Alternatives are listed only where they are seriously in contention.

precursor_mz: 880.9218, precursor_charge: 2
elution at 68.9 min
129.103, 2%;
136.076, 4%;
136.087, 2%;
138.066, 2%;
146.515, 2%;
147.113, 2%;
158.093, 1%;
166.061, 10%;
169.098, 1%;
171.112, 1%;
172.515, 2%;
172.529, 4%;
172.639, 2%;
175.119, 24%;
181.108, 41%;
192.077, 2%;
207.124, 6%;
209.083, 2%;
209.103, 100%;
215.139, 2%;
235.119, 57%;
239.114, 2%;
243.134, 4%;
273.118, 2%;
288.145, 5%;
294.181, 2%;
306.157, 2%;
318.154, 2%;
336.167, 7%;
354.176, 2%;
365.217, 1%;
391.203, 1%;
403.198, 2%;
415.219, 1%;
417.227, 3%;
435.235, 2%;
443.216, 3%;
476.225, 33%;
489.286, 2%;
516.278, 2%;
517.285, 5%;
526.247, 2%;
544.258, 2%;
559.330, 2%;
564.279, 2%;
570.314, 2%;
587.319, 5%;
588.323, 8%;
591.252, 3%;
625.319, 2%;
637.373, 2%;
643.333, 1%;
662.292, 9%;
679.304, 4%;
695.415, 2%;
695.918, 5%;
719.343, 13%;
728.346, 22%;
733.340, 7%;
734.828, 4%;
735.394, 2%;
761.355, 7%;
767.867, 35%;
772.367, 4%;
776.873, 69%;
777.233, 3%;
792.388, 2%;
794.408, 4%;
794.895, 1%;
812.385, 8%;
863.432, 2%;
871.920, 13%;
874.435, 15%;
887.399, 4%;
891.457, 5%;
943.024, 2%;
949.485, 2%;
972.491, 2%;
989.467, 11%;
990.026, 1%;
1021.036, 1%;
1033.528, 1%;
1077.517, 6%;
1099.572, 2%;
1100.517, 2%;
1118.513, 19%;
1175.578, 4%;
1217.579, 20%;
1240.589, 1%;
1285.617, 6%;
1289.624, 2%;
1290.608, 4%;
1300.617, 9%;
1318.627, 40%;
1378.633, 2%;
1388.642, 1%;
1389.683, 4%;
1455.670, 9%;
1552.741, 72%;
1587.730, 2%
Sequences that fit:
* HAPHTVEDLVADWDR, 0.99
Calculated mass: 1759.8278 Da; Explained intensity: 81%; Backbone bonds with an ion: 13 of 14; Measured neutral mass: 1759.829 Da; Residues whose order the peaks leave open: W13-D14
Annotation: y1-NH3 = 158.09, internal AP = 169.10, internal VA = 171.11, y1 = 175.12, a2 = 181.11, internal PH-CO = 207.12, b2 = 209.10, internal PH = 235.12, internal HT = 239.11, y2-NH3 = 273.12, b3-H2O = 288.15, b3 = 306.16, internal PHT-H2O = 318.15, internal PHT = 336.17, a4 = 415.22, internal PHTV = 435.24, b4 = 443.22, y3 = 476.23, b5-H2O = 526.25, b5 = 544.26, internal PHTVE = 564.28, y4 = 591.25, b6-H2O = 625.32, b6 = 643.33, y5 = 662.29, internal PHTVED = 679.30, y12-H2O++ = 719.34, y12++ = 728.35, y6 = 761.36, y13-H2O++ = 767.87, b7 = 772.37, y13++ = 776.87, y14++ = 812.39, precursor-H2O++ = 871.92, y7 = 874.44, b8 = 887.40, y8 = 989.47, y9 = 1118.51, y10 = 1217.58, b12 = 1285.62, y11-H2O = 1300.62, y11 = 1318.63, y12 = 1455.67, y13 = 1552.74

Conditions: The sample material stems from Paracoccus denitrificans SD1. Proteins were cut into peptides with trypsin. The mass spectrometer used was Orbitrap Exploris 480, with HCD as the fragmentation method.